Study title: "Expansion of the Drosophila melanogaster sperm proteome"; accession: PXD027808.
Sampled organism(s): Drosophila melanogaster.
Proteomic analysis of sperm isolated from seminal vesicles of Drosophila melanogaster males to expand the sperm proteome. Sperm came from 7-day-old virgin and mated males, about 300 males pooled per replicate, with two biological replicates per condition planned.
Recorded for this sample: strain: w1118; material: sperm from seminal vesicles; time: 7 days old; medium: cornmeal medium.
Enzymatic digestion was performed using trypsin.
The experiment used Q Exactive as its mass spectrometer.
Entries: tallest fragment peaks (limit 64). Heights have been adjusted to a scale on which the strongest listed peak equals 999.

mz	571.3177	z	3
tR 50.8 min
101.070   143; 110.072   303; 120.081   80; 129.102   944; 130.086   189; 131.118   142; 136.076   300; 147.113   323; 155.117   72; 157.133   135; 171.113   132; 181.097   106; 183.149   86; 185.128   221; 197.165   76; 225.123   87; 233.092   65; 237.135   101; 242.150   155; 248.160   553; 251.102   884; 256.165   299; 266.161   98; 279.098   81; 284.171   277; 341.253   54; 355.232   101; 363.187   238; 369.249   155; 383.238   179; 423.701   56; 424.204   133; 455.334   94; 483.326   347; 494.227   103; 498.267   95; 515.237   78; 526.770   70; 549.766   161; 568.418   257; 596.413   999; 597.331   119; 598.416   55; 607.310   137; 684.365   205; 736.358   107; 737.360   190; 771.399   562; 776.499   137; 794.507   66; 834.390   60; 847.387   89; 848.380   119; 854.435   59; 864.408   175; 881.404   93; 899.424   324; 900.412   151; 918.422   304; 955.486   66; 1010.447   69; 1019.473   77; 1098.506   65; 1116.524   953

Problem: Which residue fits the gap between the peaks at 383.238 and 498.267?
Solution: The gap comes to 115.029. The residue that fits is aspartate (D), residue mass 115.027.

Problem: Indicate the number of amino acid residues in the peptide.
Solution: It contains 16 residues.

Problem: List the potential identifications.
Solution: KVALALPTM[Oxidation]SSVDVHK (99%)

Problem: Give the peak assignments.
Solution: 110.072 immonium H | 129.102 y1-H2O | 130.086 y1-NH3 | 147.113 y1 | 157.133 int. AL-CO | 171.113 int. VA | 185.128 int. AL | 237.135 int. VH | 256.165 int. ALA | 266.161 y2-H2O | 284.171 y2 | 355.232 int. VALA | 369.249 int. ALAL | 383.238 y3 | 455.334 a5 | 483.326 b5 | 498.267 y4 | 549.766 y10-H2O 2+ | 568.418 a6 | 596.413 b6 | 597.331 y5 | 684.365 y6 | 771.399 y7 | 776.499 b8-H2O | 794.507 b8 | 854.435 y8-CH4SO | 900.412 y8-H2O | 918.422 y8 | 1019.473 y9 | 1098.506 y10-H2O | 1116.524 y10

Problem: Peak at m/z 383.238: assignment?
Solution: m/z 383.238 = y3; the last 3 residues (VHK), charge 1+.

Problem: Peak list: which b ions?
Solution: b5, b6 and b8.

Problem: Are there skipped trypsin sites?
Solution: 1 (after K1).

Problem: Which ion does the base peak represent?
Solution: The peak at m/z 596.413 belongs to b6, i.e. the first 6 residues (KVALAL), charge 1+.